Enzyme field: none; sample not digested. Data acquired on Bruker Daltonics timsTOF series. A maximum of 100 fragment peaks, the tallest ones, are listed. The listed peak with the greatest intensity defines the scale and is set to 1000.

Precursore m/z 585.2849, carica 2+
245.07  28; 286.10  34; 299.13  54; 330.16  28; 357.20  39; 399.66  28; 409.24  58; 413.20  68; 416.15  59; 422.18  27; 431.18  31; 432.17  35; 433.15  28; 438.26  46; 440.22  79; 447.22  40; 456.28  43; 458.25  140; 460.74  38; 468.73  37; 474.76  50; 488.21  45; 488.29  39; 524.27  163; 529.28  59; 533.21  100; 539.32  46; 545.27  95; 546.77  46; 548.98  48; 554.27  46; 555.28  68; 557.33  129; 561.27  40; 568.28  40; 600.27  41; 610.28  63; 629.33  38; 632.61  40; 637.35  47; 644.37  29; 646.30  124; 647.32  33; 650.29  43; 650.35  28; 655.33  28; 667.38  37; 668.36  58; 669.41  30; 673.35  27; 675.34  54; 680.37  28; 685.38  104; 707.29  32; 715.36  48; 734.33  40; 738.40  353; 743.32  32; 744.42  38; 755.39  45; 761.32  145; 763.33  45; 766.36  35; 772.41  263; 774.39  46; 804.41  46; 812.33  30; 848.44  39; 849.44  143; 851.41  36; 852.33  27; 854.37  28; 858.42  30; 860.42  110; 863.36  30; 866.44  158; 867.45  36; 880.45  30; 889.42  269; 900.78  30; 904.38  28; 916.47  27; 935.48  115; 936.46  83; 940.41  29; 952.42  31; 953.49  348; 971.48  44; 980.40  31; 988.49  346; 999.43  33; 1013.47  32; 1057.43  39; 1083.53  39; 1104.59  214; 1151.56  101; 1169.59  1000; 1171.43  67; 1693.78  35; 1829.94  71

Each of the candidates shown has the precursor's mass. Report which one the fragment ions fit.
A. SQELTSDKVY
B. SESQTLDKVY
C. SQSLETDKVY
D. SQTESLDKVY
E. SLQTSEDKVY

B, which is SESQTLDKVY. b and y ions matched to peaks: 6 for A, 12 for B, 8 for C, 8 for D and 6 for E.

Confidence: confident
Fragment assignments: 409.24: y(3)+ | 524.27: y(4)+ | 637.35: y(5)+ | 738.40: y(6)+ | 866.44: y(7)+ | 953.49: y(8)+ | 432.17: b(4)+ | 533.21: b(5)+ | 646.30: b(6)+ | 761.32: b(7)+ | 889.42: b(8)+ | 988.49: b(9)+ | 848.44: y(7)-H2O+ | 849.44: y(7)-NH3+ | 935.48: y(8)-H2O+ | 936.46: y(8)-NH3+ | 468.73: y(8)-NH3++ | 286.10: b(3)-H2O+ | 743.32: b(7)-H2O+ | 971.48: b(9)-NH3+ | 330.16: TLD internal | 456.28: LDKV internal | 458.25: TLDK internal | 867.45: y(7)+ M+1